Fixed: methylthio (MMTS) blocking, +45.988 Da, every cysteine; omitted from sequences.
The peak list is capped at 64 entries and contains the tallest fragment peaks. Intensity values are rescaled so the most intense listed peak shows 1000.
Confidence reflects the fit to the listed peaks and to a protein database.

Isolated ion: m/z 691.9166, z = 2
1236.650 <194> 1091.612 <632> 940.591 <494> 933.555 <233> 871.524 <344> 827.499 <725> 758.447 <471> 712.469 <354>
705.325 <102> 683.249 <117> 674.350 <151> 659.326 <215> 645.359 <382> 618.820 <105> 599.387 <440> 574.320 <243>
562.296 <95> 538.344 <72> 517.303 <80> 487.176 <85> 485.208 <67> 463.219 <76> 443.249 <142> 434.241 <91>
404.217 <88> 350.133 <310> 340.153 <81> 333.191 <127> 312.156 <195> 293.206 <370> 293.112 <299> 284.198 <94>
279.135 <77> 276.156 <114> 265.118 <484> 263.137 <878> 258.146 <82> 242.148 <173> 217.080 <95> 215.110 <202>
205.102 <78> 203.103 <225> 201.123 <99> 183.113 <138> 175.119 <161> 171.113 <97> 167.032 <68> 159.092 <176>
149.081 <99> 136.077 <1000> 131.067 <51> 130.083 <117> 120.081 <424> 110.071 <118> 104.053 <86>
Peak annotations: y1 175.119; b2-H2O 183.113; b2 201.123; b3-H2O 312.156; b4 443.249; y5 599.387; y6 712.469; y7 827.499; y8 940.591
Assignment: LSELLDLPTIIR
ID confidence: 99%
Molecular formula: C63H111N15O19
Explained intensity: 22%
Source protein: Alpha-L-fucosidase (FUCA1, A0AAD8CS64)
Precursor neutral mass: 1381.819 Da
Likely interfering peptide: YEGYLLAGLQEK (2+, m/z 692.36): y2 276.156; b2 293.112; b3 350.133; y3 404.217; y5 574.320; y6 645.359; y8 871.524; y10 1091.612

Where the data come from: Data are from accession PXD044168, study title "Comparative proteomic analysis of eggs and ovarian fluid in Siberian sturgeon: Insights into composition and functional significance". Sample: Acipenser baerii. Proteins were digested with trypsin. Measured on Orbitrap Exploris 480.